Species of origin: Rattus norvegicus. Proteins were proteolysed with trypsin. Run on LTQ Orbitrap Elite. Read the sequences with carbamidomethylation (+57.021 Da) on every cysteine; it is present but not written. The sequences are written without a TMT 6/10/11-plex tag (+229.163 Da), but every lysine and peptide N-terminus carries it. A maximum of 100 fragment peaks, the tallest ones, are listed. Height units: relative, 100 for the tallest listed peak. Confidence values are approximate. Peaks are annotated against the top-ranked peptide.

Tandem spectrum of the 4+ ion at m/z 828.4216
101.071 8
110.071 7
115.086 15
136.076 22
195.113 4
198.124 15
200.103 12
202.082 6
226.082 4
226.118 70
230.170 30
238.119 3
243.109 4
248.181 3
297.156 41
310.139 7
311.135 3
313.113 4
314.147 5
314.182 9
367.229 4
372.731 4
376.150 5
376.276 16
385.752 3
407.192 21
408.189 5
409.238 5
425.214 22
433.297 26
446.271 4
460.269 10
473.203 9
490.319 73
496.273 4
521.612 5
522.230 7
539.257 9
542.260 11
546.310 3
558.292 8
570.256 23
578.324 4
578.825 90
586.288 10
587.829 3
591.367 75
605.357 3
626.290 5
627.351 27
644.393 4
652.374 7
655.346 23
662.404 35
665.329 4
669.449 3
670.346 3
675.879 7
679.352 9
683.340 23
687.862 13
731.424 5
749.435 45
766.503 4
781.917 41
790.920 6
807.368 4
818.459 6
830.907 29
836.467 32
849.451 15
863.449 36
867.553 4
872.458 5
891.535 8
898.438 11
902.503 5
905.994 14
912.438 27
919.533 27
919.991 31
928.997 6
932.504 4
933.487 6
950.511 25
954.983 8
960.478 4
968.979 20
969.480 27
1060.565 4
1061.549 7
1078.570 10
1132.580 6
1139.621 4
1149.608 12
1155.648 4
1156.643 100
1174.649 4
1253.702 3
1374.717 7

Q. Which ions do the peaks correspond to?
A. 376.28 [y_1 +K], 433.30 [y_2 +G], 490.32 [y_3 +G], 591.37 [y_4 +T], 662.40 [y_5 +A], 836.47 [y_7 +SS], 950.51 [y_8 +N], 1078.57 [y_9 +Q], 1149.61 [y_10 +A], 1374.72 [y_12 +PQ], 687.86 [y_12^2], 367.23 [b_1 +H], 496.27 [b_2 +E], 652.37 [b_3 +R], 919.53 [b_6 +PAV], 460.27 [b_6^2], 830.91 [b_13^2], 912.44 [b_14^2 +Y], 968.98 [b_15^2 +I], 644.39 [y_5-H2O], 818.46 [y_7-H2O], 932.50 [y_8-H2O], 933.49 [y_8-NH3], 1060.57 [y_9-H2O], 1061.55 [y_9-NH3], 1132.58 [y_10-NH3], 679.35 [y_12-NH3^2], 902.50 [b_6-NH3], 1156.64 [b_9-H3PO4], 578.83 [b_9-H3PO4^2], 1253.70 [b_10-H3PO4], 627.35 [b_10-H3PO4^2], 675.88 [b_11-H3PO4^2], 781.92 [b_13-H3PO4^2], 863.45 [b_14-H3PO4^2], 919.99 [b_15-H3PO4^2], 891.54 [a_6], 195.11 [int. PP], 198.12 [int. PQ-CO], 200.10 [int. QA], 202.08 [int. NS], 226.12 [int. PQ], 243.11 [int. QN], 297.16 [int. PQA], 310.14 [int. PPD], 314.15 [int. AQN], 376.15 [int. PDY], 407.19 [int. PPPD], 425.21 [int. PQAQ], 473.20 [int. PPDY], 539.26 [int. PQAQN], 570.26 [int. PPPDY], 586.29 [int. PPDYI], 626.29 [int. PQAQNS], 683.34 [int. PPPDYI], 101.07 [imm Q], 110.07 [imm H], 136.08 [imm Y], 230.17 [intact tag], 969.48 [b_15^2+i]

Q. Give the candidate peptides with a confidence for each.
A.
  HERPAVPGT(+79.97)PPPDYIPQAQNSSATGGK - confident, 99%